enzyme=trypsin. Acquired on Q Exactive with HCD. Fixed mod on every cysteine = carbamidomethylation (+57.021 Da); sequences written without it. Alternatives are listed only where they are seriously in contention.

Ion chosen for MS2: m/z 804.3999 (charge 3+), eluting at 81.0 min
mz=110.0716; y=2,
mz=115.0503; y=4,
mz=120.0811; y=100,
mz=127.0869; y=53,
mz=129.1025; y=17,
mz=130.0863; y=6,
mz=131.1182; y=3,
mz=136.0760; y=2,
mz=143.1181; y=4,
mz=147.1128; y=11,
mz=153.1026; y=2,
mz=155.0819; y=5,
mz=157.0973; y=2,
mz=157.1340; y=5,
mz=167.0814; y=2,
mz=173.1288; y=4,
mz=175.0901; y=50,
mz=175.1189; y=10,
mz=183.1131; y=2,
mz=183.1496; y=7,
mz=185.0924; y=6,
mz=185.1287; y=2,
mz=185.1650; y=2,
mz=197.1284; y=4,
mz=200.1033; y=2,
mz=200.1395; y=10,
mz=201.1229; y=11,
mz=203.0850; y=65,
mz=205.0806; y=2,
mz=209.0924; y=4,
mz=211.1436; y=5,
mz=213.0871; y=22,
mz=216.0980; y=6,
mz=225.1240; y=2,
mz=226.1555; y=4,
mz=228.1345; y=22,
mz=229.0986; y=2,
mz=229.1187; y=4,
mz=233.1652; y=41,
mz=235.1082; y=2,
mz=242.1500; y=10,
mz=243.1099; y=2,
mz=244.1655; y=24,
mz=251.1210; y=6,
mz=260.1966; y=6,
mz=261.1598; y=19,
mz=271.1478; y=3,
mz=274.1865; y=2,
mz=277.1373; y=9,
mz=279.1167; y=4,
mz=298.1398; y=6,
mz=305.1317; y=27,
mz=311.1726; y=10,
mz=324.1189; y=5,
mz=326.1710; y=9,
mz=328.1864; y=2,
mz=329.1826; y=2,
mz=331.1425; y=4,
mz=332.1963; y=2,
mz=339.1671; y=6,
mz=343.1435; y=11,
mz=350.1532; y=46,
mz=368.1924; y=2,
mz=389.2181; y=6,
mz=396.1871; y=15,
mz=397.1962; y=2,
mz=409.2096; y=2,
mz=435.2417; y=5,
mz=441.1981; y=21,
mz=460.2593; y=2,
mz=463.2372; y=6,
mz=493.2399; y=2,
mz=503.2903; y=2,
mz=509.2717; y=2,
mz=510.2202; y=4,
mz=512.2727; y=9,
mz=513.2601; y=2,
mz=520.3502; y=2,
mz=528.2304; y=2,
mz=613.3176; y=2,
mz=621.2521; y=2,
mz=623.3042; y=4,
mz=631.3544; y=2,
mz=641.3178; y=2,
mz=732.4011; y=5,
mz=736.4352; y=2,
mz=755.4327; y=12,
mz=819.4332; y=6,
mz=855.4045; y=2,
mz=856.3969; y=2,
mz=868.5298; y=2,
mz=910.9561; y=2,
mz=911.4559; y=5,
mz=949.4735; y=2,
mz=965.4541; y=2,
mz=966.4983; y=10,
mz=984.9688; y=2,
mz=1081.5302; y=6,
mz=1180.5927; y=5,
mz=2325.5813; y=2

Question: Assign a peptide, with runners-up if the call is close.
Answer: AMFLQPDLDSLVDFSTNNQKK, high

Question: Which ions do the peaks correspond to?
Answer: imm(F) at 120.08; y_1-H2O at 129.10; y_1-NH3 at 130.09; y_1 at 147.11; a_2 at 175.09; b_2 at 203.09; int. PDL at 326.17; int. LVD at 328.19; b_3 at 350.15; int. FLQ at 389.22; a_4 at 435.24; int. PDLD at 441.20; b_4 at 463.24; int. PDLDS at 528.23; y_5 at 631.35; int. PDLDSL at 641.32; y_6 at 732.40; y_7 at 819.43; y_16(2+) at 910.96; y_8-NH3 at 949.47; y_8 at 966.50; y_9 at 1081.53; y_10 at 1180.59

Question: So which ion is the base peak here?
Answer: The annotation at m/z 120.0811 is imm(F), which stands for the immonium ion of phenylalanine.

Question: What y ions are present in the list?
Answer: y1, y5, y6, y7, y8, y9, y10 and y16.

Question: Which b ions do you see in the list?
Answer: b2, b3 and b4.

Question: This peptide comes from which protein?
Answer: Myb-binding protein 1A (MYBBP1A, Q9BQG0), residues 412 to 432.